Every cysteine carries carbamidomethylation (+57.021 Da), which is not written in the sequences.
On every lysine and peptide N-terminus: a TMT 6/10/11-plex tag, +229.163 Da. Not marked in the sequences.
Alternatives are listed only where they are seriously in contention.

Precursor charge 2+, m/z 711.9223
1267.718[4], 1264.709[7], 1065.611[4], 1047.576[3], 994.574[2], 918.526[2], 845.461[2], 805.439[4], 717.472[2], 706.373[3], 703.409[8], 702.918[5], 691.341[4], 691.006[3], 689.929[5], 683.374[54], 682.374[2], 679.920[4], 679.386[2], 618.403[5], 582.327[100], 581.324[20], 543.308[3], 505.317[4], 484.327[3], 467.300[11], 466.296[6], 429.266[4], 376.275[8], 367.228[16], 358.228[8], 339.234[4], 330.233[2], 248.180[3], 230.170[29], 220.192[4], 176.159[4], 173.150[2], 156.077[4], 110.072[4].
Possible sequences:
#1 QANYVLEK (99%)
PTMs: only the fixed ones | Formula: C59[13C]8H109N13[15N]2O18 | Mass error: +1.1 ppm | Matched intensity: 26% | Observed mass: 1421.830 Da
Annotation: whole tag at 230.17; a1 at 330.23; b1 at 358.23; y1 at 376.28; b2 at 429.27; y2 at 505.32; b3 at 543.31; y3 at 618.40; precursor-H2O 2+ at 702.92; precursor-NH3 2+ at 703.41; b4 at 706.37; y4 at 717.47; b5 at 805.44; b6 at 918.53; y6 at 994.57; b7 at 1047.58; y7 at 1065.61

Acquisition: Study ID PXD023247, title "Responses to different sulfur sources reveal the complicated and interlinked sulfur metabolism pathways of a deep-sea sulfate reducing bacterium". The sample was prepared from Oceanidesulfovibrio marinus. Proteolysis: trypsin. The spectra come from Q Exactive Plus, and fragmentation was by HCD.